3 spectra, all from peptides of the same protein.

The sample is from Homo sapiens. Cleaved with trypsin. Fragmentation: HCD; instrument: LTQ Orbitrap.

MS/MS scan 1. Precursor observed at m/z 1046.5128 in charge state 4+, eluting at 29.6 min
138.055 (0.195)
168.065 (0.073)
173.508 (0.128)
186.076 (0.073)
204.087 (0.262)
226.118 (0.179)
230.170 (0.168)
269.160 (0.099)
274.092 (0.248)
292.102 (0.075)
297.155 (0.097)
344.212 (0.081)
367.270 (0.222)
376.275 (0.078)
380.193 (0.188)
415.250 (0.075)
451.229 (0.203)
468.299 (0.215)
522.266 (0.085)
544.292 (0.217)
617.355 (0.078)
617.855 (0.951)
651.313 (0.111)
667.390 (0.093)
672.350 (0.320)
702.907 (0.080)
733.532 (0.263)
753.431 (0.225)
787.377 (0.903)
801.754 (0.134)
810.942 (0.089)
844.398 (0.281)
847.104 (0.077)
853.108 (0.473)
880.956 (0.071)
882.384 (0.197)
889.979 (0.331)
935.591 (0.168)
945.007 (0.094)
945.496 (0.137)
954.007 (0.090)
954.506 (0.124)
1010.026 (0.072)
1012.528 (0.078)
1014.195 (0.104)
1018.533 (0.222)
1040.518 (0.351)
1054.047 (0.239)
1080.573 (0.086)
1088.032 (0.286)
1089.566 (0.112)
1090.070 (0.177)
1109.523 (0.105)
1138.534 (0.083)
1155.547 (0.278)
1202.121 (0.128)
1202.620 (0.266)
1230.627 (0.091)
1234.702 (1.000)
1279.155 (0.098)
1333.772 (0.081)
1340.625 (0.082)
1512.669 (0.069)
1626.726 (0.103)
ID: (tmt)-NAEQN(deam)GPVDGQGDNPGPQAAEQGTDTAVPSDSDK(tmt)K(tmt)
Probability correct: 0.99
Matched peaks: 226.12 [internal-PQ]; 230.17 [whole tag]; 297.16 [internal-PQA]; 344.21 [b1+]; 367.27 [y2++]; 376.28 [y1+]; 380.19 [internal-PGPQ]; 415.25 [b2+]; 451.23 [internal-PGPQA]; 468.30 [y4++]; 522.27 [internal-PGPQAA]; 544.29 [b3+]; 617.86 [y7++]; 667.39 [y8++]; 672.35 [b4+]; 702.91 [y9++]; 733.53 [y2+]; 753.43 [y10++]; 787.38 [b5+]; 801.75 [y19+++]; 810.94 [y11++]; 844.40 [b6+]; 853.11 [y21+++]; 889.98 [y13++]; 935.59 [y4+]; 945.01 [y14-H2O++]; 945.50 [y14-NH3++]; 954.01 [y14++]; 954.51 [y14++ M+1]; 1012.53 [a8+]; 1018.53 [y15++]; 1040.52 [b8+]; 1054.05 [y16++]; 1089.57 [y17++]; 1090.07 [y17++ M+1]; 1155.55 [b9+]; 1202.12 [y19++]; 1202.62 [y19++ M+1]; 1230.63 [y20++]; 1234.70 [y7+]; 1279.16 [y21++]; 1333.77 [y8+]; 1340.63 [b11+]; 1512.67 [b13+]; 1626.73 [b14+]

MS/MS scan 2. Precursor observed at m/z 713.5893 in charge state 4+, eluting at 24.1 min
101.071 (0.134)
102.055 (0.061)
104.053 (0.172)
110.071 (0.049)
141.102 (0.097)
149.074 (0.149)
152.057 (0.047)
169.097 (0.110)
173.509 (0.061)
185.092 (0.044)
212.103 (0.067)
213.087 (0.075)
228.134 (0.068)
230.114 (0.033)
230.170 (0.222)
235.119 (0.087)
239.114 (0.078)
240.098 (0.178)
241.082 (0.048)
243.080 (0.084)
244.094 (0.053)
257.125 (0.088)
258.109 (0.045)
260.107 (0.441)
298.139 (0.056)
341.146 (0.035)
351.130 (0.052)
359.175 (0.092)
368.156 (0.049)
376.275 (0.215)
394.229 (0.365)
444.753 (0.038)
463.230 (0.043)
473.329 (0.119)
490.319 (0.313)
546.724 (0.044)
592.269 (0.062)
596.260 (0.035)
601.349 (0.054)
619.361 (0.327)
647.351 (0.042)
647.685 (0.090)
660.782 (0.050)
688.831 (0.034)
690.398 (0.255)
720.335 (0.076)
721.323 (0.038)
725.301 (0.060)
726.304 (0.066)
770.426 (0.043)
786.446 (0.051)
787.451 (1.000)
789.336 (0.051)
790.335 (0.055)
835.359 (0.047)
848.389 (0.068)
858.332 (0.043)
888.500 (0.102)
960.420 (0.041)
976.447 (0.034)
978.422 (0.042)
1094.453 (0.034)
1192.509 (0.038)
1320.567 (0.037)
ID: MQVDQEEPHVEEQQQQTPAENK(tmt)
Probability correct: 0.99
Matched peaks: 101.07 [Q immonium]; 102.06 [E immonium]; 104.05 [M immonium]; 110.07 [H immonium]; 141.10 [internal-PA-CO]; 169.10 [internal-PA]; 212.10 [internal-QT-H2O]; 228.13 [internal-QV]; 230.11 [internal-QT]; 230.17 [whole tag]; 235.12 [internal-PH]; 240.10 [internal-QE-H2O]; 243.08 [b2-NH3+]; 244.09 [internal-DQ]; 257.13 [internal-QQ]; 258.11 [internal-QE]; 260.11 [b2+]; 298.14 [internal-PAE]; 359.18 [b3+]; 376.28 [y1+]; 394.23 [y5++]; 444.75 [y6++]; 463.23 [internal-EPHV]; 490.32 [y2+]; 592.27 [internal-PHVEE]; 601.35 [y3-H2O+]; 619.36 [y3+]; 690.40 [y4+]; 720.34 [internal-PHVEEQ]; 726.30 [b12++]; 770.43 [y5-NH3+]; 787.45 [y5+]; 790.34 [b13++]; 888.50 [y6+]; 1094.45 [b9+]

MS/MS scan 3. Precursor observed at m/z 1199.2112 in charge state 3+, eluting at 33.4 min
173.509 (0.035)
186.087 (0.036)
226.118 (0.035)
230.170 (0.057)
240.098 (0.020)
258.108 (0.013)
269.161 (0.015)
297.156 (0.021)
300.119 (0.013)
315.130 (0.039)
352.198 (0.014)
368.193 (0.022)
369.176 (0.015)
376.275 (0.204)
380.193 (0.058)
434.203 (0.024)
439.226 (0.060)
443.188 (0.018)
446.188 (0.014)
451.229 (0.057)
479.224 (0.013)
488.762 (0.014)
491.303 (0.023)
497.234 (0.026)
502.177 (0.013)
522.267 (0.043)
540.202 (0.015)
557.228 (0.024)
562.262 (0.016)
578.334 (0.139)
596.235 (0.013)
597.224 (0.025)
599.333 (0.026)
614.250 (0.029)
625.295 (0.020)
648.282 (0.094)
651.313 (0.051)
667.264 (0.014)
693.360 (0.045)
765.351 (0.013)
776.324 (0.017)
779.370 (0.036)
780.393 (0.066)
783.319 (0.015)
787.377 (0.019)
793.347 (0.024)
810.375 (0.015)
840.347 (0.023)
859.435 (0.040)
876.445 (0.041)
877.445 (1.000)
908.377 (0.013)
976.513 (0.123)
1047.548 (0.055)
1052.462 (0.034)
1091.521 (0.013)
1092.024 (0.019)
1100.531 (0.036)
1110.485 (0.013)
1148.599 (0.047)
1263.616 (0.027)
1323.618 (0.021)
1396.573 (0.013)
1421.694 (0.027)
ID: NAEQNGPVDGQGDNPGPQAAEQGTDTAVPSDSDK(tmt)
Probability correct: 0.99
Matched peaks: 186.09 [b2+]; 226.12 [internal-PQ]; 230.17 [whole tag]; 240.10 [internal-EQ-H2O]; 258.11 [internal-EQ]; 297.16 [internal-PQA]; 300.12 [internal-PSD]; 315.13 [b3+]; 368.19 [internal-NGPV]; 369.18 [internal-GPVD]; 376.28 [y1+]; 380.19 [internal-PGPQ]; 439.23 [y6++]; 443.19 [b4+]; 451.23 [internal-PGPQA]; 488.76 [y7++]; 491.30 [y2+]; 497.23 [internal-PVDGQ]; 502.18 [internal-PSDSD]; 522.27 [internal-PGPQAA]; 540.20 [b5-NH3+]; 557.23 [b5+]; 578.33 [y3+]; 597.22 [b6-NH3+]; 614.25 [b6+]; 625.30 [internal-PQAAEQ]; 693.36 [y4+]; 780.39 [y5+]; 793.35 [b8-NH3+]; 810.38 [b8+]; 859.44 [y6-H2O+]; 877.45 [y6+]; 908.38 [b9-NH3+]; 976.51 [y7+]; 1047.55 [y8+]; 1091.52 [y20-H2O++]; 1092.02 [y20-NH3++]; 1100.53 [y20++]; 1110.49 [b11+]; 1148.60 [y9+]; 1263.62 [y10+]; 1396.57 [b14+]; 1421.69 [y12+]

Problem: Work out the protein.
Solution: Heat shock 70 kDa protein 4 (HSPA4, P34932).

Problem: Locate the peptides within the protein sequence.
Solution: MQVDQEEPHVEEQQQQTPAENK (522-543), NAEQNGPVDGQGDNPGPQAAEQGTDTAVPSDSDK (799-832), NAEQNGPVDGQGDNPGPQAAEQGTDTAVPSDSDKK (799-833).

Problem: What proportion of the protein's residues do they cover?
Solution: Sequence coverage: 57/840 residues, 7%.